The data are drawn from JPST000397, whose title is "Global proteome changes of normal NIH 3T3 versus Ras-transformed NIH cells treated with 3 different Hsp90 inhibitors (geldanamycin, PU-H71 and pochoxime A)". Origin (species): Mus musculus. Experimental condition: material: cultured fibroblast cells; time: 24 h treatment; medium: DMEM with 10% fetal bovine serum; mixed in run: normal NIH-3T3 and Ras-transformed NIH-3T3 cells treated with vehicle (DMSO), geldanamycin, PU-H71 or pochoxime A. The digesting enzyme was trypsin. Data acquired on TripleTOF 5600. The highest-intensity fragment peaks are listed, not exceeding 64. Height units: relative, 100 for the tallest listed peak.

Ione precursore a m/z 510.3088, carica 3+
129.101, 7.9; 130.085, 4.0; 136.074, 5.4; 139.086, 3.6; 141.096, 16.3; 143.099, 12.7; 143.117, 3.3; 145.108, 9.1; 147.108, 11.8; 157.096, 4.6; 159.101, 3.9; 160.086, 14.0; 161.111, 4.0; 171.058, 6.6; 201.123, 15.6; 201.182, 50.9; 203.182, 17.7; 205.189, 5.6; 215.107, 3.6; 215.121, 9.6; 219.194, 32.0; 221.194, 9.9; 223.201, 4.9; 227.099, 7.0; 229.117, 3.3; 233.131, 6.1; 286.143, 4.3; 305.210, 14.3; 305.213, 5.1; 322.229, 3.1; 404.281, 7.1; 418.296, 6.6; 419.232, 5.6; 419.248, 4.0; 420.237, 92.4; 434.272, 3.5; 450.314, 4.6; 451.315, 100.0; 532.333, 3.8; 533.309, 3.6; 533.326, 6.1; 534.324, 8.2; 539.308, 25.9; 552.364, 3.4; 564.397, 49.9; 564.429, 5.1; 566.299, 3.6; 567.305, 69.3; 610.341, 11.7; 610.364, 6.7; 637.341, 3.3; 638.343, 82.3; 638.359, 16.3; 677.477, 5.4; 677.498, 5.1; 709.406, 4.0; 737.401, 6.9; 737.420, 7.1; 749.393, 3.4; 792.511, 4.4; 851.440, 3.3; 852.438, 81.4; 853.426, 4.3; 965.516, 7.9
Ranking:
1) [+304.2054]-DFAVDIIK[+304.2054] (very high, 99%)
Molecular formula: C57[13C]14H117N15[15N]2O19
Monoisotopic mass: 1527.9122 Da
Explained intensity: 60%
Measured neutral mass: 1527.905 Da
Order not shown by the fragments: none
Labelled peaks:
201.123  int(DI-28)
229.117  int(DI)
305.210  whole tag
420.237  b1
451.315  y1
539.308  a2
564.397  y2
567.305  b2
610.341  a3
638.343  b3
677.477  y3
737.420  b4
792.511  y4
852.438  b5
965.516  b6